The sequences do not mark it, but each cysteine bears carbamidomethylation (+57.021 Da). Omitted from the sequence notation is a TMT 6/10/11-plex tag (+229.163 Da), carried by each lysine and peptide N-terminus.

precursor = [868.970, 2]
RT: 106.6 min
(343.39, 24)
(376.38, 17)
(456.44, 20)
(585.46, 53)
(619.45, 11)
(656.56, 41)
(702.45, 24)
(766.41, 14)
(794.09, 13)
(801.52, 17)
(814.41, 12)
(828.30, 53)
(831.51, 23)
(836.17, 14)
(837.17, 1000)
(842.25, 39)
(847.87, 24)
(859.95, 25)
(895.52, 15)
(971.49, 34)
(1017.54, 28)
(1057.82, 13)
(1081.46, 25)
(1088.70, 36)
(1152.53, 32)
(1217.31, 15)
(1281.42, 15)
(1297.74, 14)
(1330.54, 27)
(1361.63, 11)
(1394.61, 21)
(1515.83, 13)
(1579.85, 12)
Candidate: ILEAWEM(+15.99)NEK
ID confidence: near certain, 99%
Modifications: oxidation on M7; Explained intensity: 19%; Backbone bonds with an ion: 7 of 9; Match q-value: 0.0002; Species: Homo sapiens; Neutral mass: 1735.925 Da; Stretches of unproven order: W5-E6, N8-E9
Ions assigned: 343.39: b1, 376.38: y1, 456.44: b2, 585.46: b3, 619.45: y3, 656.56: b4, 766.41: y4, 859.95: prec-H2O++, 971.49: b6, 1081.46: y6, 1152.53: y7, 1361.63: b9, 1394.61: y9

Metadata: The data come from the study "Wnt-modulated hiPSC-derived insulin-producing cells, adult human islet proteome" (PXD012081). The sample was obtained from Homo sapiens. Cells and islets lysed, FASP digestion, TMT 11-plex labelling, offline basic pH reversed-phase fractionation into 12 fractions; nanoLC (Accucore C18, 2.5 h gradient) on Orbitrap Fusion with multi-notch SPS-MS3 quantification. Digested with trypsin. These are CID spectra acquired on Orbitrap Fusion. Low-resolution MS/MS; allow 0.5 m/z on fragment masses.